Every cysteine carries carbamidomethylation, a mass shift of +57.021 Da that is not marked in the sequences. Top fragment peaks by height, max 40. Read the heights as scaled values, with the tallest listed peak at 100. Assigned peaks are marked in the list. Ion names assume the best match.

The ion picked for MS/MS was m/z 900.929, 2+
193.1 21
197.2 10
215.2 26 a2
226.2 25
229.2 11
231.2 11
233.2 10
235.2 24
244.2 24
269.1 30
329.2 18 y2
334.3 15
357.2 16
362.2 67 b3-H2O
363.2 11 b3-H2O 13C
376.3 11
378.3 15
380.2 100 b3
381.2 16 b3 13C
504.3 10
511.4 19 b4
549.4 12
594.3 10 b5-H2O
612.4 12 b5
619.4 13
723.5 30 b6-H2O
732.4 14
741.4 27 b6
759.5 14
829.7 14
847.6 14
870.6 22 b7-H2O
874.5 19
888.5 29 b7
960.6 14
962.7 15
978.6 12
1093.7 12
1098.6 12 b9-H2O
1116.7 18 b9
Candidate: EIHMTEFLDKLDFY
Probability: 0.99
Not ruled out: none in contention
Mods: none; Elemental formula: C84H121N17O25S; Matched intensity: 52%; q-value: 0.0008; Measured neutral mass: 1799.843 Da; Cleavage: one end was not made by the enzyme; Residues whose order the peaks leave open: E1-H3, L8-D9, K10-D12, F13-Y14

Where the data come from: Digestion protease: trypsin. Fragmentation | HCD. Low-resolution MS/MS; allow 0.5 m/z on fragment masses.